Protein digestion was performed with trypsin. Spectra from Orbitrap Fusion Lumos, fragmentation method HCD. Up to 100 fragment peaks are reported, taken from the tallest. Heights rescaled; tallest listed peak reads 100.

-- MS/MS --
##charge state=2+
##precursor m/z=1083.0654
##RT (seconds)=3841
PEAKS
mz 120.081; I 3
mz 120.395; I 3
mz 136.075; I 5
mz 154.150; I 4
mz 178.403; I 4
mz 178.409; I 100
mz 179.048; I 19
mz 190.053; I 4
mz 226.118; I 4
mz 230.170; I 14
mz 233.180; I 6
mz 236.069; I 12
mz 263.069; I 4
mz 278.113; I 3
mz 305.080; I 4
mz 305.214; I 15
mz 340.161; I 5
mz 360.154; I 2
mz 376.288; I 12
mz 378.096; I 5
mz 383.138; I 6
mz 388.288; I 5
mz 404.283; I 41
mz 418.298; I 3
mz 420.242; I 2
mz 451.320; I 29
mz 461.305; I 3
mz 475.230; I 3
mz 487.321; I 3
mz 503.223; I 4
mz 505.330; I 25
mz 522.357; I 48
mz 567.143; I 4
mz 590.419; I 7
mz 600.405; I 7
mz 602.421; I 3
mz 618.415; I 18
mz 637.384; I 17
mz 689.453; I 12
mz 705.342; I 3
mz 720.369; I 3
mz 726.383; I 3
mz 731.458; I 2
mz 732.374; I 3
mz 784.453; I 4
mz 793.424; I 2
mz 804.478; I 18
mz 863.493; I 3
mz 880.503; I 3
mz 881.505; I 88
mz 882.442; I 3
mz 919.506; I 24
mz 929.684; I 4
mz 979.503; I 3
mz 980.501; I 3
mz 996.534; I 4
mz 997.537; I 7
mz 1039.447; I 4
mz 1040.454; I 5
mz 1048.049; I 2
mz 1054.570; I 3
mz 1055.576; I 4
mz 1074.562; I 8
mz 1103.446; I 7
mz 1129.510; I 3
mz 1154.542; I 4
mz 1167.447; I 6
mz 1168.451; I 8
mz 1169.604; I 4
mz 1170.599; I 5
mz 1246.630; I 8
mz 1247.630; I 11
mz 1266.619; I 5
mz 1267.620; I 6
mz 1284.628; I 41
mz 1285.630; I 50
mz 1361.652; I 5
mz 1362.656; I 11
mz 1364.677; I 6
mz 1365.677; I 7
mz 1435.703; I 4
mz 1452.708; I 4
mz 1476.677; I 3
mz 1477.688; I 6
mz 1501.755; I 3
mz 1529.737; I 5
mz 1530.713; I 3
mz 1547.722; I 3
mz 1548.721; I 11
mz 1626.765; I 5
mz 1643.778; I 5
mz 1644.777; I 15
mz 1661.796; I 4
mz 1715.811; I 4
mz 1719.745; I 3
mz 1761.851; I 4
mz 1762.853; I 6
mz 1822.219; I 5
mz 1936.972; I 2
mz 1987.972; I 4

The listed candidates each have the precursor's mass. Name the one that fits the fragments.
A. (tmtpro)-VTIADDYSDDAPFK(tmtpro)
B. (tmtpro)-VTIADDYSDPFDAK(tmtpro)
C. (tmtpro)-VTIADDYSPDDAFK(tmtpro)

(tmtpro)-VTIADDYSDPFDAK(tmtpro), choice B. Matched b and y ions per candidate: 16 for A, 20 for B and 15 for C.

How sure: 99%
Annotation: Imm-F = 120.08, Imm-Y = 136.08, cleaved tag = 305.21, internal-DPF = 360.15, a1 = 376.29, b1 = 404.28, y1 = 451.32, b2-H2O = 487.32, b2 = 505.33, y2 = 522.36, a3 = 590.42, b3-H2O = 600.41, b3 = 618.42, y3 = 637.38, b4 = 689.45, y4 = 784.45, b5 = 804.48, y5-H2O = 863.49, y5 = 881.51, b6 = 919.51, y6-NH3 = 979.50, y6-NH3 M+1 = 980.50, y6 = 996.53, parent-NH3++ = 1074.56, b8 = 1169.60, b8 M+1 = 1170.60, y8 = 1246.63, y8 M+1 = 1247.63, b9-H2O = 1266.62, b9-H2O M+1 = 1267.62, b9 = 1284.63, b9 M+1 = 1285.63, y9 = 1361.65, y10 = 1476.68, y11 = 1547.72, b12 = 1643.78, y13 = 1761.85, y13 M+1 = 1762.85